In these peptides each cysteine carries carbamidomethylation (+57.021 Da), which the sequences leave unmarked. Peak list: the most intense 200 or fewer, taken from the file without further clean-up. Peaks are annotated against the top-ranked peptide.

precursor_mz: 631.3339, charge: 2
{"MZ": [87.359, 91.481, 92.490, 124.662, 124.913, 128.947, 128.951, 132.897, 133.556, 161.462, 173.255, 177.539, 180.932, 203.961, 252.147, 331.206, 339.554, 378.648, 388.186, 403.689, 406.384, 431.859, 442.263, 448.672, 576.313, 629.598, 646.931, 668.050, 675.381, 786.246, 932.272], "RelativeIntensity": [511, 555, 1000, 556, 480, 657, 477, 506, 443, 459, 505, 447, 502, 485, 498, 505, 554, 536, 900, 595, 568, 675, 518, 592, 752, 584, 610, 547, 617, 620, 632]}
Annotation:
388.186	b3
576.313	y5
675.381	y6
Peptide matches:
1. [-17.0265]-QYIAQVMLNAK 0.90
PTMs: cyclisation to pyroglutamate on the N-terminus; Mass error: -0.3 ppm; Cleavages seen: 3 of 10; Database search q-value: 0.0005; From protein: Serine hydroxymethyltransferase (SHMT2, A0A671VP96); Protein positions: 395-405; Protein's organism: Sparus aurata; Precursor neutral mass: 1260.653 Da; Order taken from the database: Q1-I3, A4-Q5, M7-K11

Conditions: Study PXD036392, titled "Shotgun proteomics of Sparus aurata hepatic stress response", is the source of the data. This sample is of Sparus aurata origin. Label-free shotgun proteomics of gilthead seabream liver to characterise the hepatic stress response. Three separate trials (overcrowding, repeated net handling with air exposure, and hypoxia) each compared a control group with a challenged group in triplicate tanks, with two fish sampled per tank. Sample conditions: material: liver; trial: net handling; time: 45 days. Protease used: trypsin. Instrument used: Q Exactive.